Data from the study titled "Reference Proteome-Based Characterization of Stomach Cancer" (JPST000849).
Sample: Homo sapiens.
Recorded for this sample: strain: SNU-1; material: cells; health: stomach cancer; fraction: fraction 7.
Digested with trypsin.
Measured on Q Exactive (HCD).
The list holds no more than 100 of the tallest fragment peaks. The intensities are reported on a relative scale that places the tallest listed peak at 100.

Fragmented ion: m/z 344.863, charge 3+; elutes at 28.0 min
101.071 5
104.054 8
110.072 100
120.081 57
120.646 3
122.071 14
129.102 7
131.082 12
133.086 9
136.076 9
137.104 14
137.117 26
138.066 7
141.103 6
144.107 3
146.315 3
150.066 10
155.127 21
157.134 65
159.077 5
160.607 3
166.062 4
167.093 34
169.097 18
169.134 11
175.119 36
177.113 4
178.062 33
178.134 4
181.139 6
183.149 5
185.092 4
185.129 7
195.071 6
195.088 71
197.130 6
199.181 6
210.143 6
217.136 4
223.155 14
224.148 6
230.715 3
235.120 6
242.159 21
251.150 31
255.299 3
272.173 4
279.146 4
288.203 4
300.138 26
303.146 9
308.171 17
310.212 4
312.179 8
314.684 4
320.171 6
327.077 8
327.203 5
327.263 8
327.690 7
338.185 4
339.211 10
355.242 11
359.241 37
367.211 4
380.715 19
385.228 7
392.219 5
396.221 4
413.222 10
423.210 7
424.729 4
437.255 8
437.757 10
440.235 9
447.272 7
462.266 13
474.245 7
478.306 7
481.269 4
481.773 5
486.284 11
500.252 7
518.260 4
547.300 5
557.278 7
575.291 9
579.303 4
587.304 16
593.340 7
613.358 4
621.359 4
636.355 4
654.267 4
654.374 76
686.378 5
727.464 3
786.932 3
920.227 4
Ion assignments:
Imm-H: 110.07
y_6: 654.37
a_2: 157.13
y_1-18: 137.12
internal PAM: 300.14
y_2: 242.16
y_1: 155.13
internal LGH: 308.17
y_4: 486.28
y_3: 355.24
internal PAML: 413.22
Imm-M: 104.05
y_6^2+: 327.69
b_2: 185.13
internal PAMLS: 500.25
y_2-18: 224.15
b_6: 547.30
b_8^2+: 396.22
y_8^2+: 424.73
y_9^2+: 481.27
Candidate sequences:
1. ALGHPAMLSK[Label:13C(6)15N(2)]: 0.99
Modified residues: a heavy SILAC label on K10
Backbone bonds with an ion: 7 of 9
Protein: Ubiquitin carboxyl-terminal hydrolase 9X (USP9X, Q93008)
Protein positions: 1703-1712
Species: Homo sapiens